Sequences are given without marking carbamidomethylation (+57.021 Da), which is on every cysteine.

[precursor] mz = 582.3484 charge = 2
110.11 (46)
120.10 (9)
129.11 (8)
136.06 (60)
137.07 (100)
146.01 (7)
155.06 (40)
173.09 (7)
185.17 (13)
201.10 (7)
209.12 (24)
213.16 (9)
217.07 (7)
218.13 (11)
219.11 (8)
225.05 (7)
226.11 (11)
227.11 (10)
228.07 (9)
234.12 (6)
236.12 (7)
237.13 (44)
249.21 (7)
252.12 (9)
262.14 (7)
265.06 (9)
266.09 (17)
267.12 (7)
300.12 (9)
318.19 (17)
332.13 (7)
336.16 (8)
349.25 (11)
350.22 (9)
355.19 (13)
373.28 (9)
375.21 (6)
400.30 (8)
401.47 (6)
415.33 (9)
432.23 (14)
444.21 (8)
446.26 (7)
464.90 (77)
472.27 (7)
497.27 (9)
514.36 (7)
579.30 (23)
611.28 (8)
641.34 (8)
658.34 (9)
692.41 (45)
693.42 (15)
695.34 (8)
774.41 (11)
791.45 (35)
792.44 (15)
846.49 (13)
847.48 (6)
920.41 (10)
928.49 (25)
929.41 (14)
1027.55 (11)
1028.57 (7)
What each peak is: y1 +K(+8) 155.06 | y2 +Y 318.19 | y3 +N 432.23 | y4 +F 579.30 | y5 +I 692.41 | y6 +V 791.45 | y7 +H 928.49 | y7^2 464.90 | y8 +V 1027.55 | y8^2 514.36 | b2 +K(+8)V 236.12 | b3 +H 373.28 | b4 +V 472.27 | b4^2 237.13 | b7 +IFN 846.49 | y1-H2O 137.07 | y2-H2O 300.12 | y6-NH3 774.41 | b2-H2O 218.13 | b3-H2O 355.19 | Imm-H 110.11 | Imm-F 120.10 | Imm-Y 136.06 | y5+i 693.42 | y6+i 792.44 | b7+i 847.48 | y7+i 929.41 | y8+i 1028.57
Possible identities:
* K(+8)VHVIFNYK(+8) [0.99]
Modifications: a heavy SILAC label on K1 and a heavy SILAC label on K9; Molecular formula: C44[13C]12H86N10[15N]4O12; Theoretical neutral mass: 1162.6834 Da; Precursor error: -1.0 ppm; Share of listed intensity explained: 68%; Bonds covered: 8 of 8; Order not fixed by the main ion series: none

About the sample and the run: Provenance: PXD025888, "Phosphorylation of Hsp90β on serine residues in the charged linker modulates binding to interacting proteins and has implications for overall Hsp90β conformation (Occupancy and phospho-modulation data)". The specimen is from Homo sapiens. The mass spectrometer used for acquisition was Orbitrap Fusion. MS2 resolution: low (0.5 m/z tolerance).